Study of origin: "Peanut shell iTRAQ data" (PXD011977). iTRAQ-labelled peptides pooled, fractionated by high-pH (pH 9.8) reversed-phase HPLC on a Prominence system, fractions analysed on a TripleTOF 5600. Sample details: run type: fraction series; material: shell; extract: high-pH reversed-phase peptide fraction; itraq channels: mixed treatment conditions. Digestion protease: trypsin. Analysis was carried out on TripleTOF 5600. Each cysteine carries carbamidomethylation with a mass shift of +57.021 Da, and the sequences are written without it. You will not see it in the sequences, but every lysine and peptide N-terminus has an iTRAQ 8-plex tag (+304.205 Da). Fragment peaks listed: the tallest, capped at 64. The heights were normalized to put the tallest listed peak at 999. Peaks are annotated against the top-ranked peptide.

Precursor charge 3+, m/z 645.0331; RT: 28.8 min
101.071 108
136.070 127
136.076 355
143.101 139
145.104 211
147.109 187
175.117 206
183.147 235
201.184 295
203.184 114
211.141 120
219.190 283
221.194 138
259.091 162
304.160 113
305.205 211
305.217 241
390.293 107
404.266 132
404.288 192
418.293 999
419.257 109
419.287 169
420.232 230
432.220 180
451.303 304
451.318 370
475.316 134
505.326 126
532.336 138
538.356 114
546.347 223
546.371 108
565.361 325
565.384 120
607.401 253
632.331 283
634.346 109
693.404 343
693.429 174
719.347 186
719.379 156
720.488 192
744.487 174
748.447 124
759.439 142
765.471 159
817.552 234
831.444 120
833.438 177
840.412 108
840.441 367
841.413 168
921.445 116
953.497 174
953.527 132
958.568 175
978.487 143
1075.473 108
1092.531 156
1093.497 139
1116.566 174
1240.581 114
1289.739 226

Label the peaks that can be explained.
- 451.318: y1
- 607.401: y3
- 720.488: y4
- 817.552: y5
- 404.288: b1
- 505.326: b2
- 840.441: b5
- 953.527: b6
- 1116.566: b7
- 136.076: imm Y

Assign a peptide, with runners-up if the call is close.
VTYGDIYPLGVK, probability 0.99

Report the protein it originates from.
L-ascorbate oxidase (Ahy_B04g069465, A0A444ZCR4), residues 38 to 49; number of other genes with the same peptide: 5.

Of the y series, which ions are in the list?
y1, y3, y4 and y5.

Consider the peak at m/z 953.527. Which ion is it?
m/z 953.527 is identified as b6, representing the first 6 residues (VTYGDI), charge 1+.